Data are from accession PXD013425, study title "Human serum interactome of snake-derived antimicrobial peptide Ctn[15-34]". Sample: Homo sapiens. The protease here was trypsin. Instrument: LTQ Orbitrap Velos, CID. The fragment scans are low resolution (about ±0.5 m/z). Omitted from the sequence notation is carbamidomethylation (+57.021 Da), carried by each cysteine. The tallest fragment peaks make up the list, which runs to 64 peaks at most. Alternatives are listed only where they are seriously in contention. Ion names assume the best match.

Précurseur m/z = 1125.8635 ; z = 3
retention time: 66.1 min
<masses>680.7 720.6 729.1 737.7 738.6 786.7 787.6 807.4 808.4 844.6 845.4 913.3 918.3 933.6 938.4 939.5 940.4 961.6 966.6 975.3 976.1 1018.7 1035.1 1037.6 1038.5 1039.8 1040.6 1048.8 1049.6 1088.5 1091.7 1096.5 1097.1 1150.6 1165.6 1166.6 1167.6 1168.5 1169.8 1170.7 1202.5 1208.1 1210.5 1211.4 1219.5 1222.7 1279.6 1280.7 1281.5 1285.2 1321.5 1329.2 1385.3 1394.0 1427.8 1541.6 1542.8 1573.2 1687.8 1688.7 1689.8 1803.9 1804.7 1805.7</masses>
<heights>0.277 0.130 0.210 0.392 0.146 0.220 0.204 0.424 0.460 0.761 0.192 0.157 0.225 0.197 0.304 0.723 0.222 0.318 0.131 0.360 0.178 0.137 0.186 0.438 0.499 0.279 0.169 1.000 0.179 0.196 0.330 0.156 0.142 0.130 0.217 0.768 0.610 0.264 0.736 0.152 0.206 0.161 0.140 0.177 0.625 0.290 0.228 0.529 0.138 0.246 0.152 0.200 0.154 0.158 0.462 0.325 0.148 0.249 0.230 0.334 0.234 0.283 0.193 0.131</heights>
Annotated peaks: 808.4 y7 | 939.5 y8 | 1038.5 y9 | 1167.6 y10 | 1280.7 y11 | 1427.8 y12 | 1541.6 y13 | 1688.7 y14 | 1803.9 y15 | 1208.1 y21^2+ | 1321.5 y23^2+ | 961.6 b8 | 1018.7 b9 | 1165.6 b10 | 1222.7 b11 | 1687.8 b15 | 844.6 b15^2+ | 918.3 b16^2+ | 975.3 b17^2+ | 1048.8 b18^2+ | 1169.8 b20^2+ | 1219.5 b21^2+ | 1394.0 b24^2+ | 1150.6 y10-NH3 | 1039.8 b18-H2O^2+ | 933.6 a8 | 737.7 b13^2+ or y19^3+ | 940.4 y8 M+1 | 1168.5 y10 M+1 | 1281.5 y11 M+1 | 1542.8 y13 M+1 | 1689.8 y14 M+1 | 1804.7 y15 M+1
Rank 1: GRFPLYNLGFGHNVDFNFLEVMSMENN[Deamidated]GR (weak, 40%); else GRFPLYNLGFGHNVDFN[Deamidated]FLEVMSMENNGR (very weak, 20%); else GRFPLYNLGFGHN[Deamidated]VDFNFLEVMSMENNGR (very weak, 15%); else GRFPLYNLGFGHNVDFNFLEVMSMEN[Deamidated]NGR (very weak, 10%)
The fragments leave the site open.
Protein match: Inter-alpha-trypsin inhibitor heavy chain H1 (ITIH1, P19827); Precursor neutral mass: 3374.569 Da